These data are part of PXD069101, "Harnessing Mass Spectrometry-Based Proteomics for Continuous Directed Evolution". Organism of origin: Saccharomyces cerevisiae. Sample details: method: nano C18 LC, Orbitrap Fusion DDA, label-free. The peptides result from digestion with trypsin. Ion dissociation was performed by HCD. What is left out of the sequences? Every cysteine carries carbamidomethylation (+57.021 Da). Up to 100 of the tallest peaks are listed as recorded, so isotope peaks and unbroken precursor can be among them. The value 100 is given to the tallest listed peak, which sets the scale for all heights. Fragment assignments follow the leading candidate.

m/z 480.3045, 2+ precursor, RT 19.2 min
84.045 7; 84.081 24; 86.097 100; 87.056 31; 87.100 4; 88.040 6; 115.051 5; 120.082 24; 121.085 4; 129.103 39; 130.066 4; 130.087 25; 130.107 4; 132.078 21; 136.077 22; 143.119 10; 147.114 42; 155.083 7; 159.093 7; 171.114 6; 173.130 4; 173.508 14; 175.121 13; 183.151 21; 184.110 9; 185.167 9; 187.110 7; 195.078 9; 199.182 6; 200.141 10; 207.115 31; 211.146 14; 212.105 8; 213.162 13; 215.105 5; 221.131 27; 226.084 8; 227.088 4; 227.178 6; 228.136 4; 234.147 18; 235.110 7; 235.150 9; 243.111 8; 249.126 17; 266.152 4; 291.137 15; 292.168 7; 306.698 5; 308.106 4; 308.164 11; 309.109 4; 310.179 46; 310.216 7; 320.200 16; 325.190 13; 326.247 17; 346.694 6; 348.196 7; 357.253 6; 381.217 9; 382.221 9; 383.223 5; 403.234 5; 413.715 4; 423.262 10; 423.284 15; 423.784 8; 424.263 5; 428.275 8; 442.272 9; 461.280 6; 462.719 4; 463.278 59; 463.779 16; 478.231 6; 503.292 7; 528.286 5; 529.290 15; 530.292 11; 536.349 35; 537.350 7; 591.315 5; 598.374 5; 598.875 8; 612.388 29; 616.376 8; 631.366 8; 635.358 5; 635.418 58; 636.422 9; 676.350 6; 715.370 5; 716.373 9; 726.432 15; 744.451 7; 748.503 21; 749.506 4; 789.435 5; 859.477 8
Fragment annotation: {"86.097": "immonium L/I", "635.418": "y5", "310.179": "y2", "147.114": "y1", "129.103": "y1-H2O", "536.349": "y4", "87.056": "a1", "130.087": "y1-NH3", "84.081": "immonium K-NH3", "136.077": "immonium Y", "748.503": "y6", "326.247": "internal LVL", "423.284": "y7^2", "325.190": "b3", "308.164": "b3-NH3", "423.262": "y3", "636.422": "y5 isotope", "184.110": "a2", "195.078": "b2-NH3", "212.105": "b2", "423.784": "y7^2 isotope", "292.168": "y2-H2O", "310.216": "internal PLV", "537.350": "y4 isotope", "424.263": "y3 isotope", "87.100": "immonium L/I isotope", "749.506": "y6 isotope", "130.107": "y1-H2O isotope"}
Possible sequences: {"NPLVLIYK": "99%"}
Chemical formula: C47H78N10O11; Error: +9.7 ppm; Protein's organism: Saccharomyces cerevisiae; Neutral mass: 958.594 Da